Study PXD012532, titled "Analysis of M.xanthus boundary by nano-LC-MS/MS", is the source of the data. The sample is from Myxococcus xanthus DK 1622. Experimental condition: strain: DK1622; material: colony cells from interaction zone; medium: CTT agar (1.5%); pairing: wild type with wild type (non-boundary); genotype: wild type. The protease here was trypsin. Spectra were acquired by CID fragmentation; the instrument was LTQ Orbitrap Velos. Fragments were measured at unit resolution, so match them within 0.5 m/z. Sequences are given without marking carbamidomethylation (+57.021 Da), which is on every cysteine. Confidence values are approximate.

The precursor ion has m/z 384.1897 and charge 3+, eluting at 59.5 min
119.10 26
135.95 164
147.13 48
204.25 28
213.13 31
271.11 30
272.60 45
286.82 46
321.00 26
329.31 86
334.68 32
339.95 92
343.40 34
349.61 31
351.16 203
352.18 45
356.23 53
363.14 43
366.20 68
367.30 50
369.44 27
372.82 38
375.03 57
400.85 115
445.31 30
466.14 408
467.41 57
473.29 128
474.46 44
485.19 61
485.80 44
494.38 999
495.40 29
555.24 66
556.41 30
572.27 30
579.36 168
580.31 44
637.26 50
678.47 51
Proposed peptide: YGDHVLDFGK [99%]
Mods: none; Mass error: +1.6 ppm; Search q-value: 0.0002; Source protein: Lysine--tRNA ligase (lysS, Q1D380); Location: 319-328; Organism: Myxococcus xanthus; Precursor neutral mass: 1149.547 Da
What each peak is:
494.38	y(9)²⁺
466.14	y(4) or y(8)²⁺
351.16	y(3)
579.36	y(5)
135.95	Y immonium
473.29	b(4)
400.85	b(7)²⁺
339.95	y(6)²⁺
678.47	y(6)
147.13	y(1)
286.82	b(5)²⁺
352.18	y(3) M+1
580.31	y(5) M+1
343.40	b(6)²⁺
572.27	b(5)
204.25	y(2)